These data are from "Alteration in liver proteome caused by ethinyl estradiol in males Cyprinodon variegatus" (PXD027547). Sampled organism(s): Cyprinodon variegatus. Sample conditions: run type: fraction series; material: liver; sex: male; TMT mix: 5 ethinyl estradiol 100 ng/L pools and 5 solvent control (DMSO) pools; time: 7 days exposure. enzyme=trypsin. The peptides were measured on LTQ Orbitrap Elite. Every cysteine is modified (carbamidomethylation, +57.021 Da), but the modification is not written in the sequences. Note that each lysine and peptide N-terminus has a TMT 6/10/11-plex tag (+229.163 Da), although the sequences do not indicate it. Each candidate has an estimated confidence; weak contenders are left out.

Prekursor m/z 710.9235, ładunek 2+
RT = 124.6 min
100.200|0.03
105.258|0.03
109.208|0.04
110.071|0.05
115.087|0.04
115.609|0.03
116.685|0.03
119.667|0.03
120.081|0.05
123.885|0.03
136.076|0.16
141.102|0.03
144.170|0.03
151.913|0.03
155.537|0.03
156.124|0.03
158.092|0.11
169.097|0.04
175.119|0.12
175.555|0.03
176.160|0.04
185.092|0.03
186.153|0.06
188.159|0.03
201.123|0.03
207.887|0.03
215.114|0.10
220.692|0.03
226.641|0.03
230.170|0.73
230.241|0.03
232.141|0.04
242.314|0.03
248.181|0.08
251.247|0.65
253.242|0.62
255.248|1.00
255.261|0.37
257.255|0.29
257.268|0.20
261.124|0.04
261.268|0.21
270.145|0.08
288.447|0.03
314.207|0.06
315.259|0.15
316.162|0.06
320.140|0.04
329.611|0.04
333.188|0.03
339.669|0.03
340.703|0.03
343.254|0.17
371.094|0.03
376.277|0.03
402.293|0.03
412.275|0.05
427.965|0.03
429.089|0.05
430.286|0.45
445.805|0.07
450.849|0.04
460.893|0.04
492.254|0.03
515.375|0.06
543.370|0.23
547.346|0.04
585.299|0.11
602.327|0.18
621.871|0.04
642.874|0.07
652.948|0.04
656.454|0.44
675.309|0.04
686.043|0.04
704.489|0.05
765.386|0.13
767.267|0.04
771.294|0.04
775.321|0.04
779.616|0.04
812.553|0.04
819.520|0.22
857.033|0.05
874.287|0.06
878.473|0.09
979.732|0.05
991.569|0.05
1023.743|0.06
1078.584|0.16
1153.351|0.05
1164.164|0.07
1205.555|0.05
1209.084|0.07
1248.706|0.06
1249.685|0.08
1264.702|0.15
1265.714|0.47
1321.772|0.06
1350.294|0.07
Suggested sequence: LSILYPATTGR, probability 90%; or LSLLYPATTGR, probability 10%
Precursor error: +2.5 ppm
Share of listed intensity explained: 37%
Annotated peaks (top candidate): immonium Y 136.076, y1-NH3 158.092, y1 175.119, y2-NH3 215.114, tag ion 230.170, y2 232.141, internal-PAT 270.145, internal-SIL 314.207, a1 315.259, y3-NH3 316.162, y3 333.188, b1 343.254, a2 402.293, b2-H2O 412.275, b2 430.286, a3 515.375, b3 543.370, y6-NH3 585.299, y6 602.327, b4 656.454, y7 765.386, b5 819.520, y8 878.473, y10 1078.584